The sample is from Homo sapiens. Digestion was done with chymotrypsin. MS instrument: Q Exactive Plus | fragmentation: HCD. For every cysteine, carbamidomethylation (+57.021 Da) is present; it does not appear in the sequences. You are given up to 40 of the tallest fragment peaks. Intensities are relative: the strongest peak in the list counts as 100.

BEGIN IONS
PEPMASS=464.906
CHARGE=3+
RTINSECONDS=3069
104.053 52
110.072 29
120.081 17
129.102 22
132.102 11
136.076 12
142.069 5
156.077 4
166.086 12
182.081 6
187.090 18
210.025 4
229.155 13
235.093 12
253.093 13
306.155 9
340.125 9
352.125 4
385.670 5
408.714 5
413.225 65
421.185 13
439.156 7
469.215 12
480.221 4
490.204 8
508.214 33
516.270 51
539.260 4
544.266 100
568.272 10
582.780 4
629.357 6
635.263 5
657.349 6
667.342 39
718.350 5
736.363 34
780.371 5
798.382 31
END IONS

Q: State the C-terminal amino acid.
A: Leucine or isoleucine (L/I)

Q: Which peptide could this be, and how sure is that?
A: {"RAANMIPAHDSPL": "99%"}

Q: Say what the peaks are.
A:
  104.053 imm. M
  110.072 imm. H
  132.102 y1
  229.155 y2
  253.093 int. HD
  306.155 int. PAH
  340.125 int. HDS
  413.225 b4
  421.185 int. PAHD
  508.214 int. PAHDS
  516.270 a5
  544.266 b5
  568.272 y5
  582.780 b11²⁺
  629.357 a6
  657.349 b6
  718.350 y7-H2O
  736.363 y7

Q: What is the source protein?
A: WD repeat domain phosphoinositide-interacting protein 2 (WIPI2, Q9Y4P8), residues 193 to 205.

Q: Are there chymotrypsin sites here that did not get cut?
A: Zero missed sites.